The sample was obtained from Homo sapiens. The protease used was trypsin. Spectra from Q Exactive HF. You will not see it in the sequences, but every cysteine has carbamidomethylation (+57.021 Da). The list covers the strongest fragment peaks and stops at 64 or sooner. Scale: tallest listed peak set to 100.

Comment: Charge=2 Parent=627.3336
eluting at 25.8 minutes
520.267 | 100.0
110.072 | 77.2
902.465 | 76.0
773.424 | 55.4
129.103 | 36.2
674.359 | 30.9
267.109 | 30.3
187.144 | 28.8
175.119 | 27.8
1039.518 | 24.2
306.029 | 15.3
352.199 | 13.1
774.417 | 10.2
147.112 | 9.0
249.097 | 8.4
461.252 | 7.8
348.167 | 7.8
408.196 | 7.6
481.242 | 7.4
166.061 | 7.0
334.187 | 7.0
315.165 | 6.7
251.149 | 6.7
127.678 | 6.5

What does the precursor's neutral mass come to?
(m/z − 1.00728) × 2 = 1252.653 Da.

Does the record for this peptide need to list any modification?
None.

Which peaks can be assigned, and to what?
110.072: imm H; 175.119: y1+; 187.144: a2+; 249.097: int(HE-H2O); 251.149: int(IH); 267.109: int(HE); 334.187: b3-H2O+; 352.199: b3+; 461.252: y4+; 481.242: b4+; 520.267: y9++; 674.359: y6+; 773.424: y7+; 902.465: y8+; 1039.518: y9+

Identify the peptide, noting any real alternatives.
TIHEVNVQGTR
Conf.: 99%
Runners-up: none found

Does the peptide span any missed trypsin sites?
Zero.